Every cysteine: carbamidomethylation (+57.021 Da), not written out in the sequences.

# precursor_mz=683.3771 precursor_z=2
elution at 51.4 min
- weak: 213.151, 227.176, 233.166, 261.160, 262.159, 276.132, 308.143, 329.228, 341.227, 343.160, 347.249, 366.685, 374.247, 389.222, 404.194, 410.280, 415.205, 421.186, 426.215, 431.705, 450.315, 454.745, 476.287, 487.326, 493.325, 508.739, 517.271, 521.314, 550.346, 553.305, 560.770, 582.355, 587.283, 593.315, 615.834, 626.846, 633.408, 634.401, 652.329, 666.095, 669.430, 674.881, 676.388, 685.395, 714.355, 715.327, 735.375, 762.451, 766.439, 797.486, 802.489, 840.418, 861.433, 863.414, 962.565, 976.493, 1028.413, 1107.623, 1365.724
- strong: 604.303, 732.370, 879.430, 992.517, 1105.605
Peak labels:
- y3, 404.194
- y4, 517.271
- y5, 604.303
- y6, 732.370
- y6 2+, 366.685
- y7, 879.430
- y8, 992.517
- y9, 1105.605
- y9 2+, 553.305
- y10 2+, 626.846
- b2, 261.160
- b3, 374.247
- b4, 487.326
- b5, 634.401
- b6, 762.451
- b8, 962.565
- y5-NH3, 587.283
- y6-H2O, 714.355
- y6-NH3, 715.327
- y7-H2O, 861.433
- y7-NH3 2+, 431.705
- a2, 233.166
- internal II, 227.176
- internal FQ, 276.132
- internal LND, 343.160
- internal IFQ, 389.222
- internal FIIF, 521.314
Likeliest peptide: IFIIFQSLNDR [0.99]
PTMs: none
Theoretical neutral mass: 1364.7452 Da
Error: -4.1 ppm
Explained intensity: 79%
Backbone bonds with an ion: 8 of 10
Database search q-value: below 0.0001
Residues the ladder does not order: N9-R11

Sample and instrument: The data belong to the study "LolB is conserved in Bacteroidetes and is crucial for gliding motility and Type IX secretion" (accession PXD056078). The material is from Flavobacterium johnsoniae. The protease here was trypsin. Spectra were acquired on timsTOF Pro.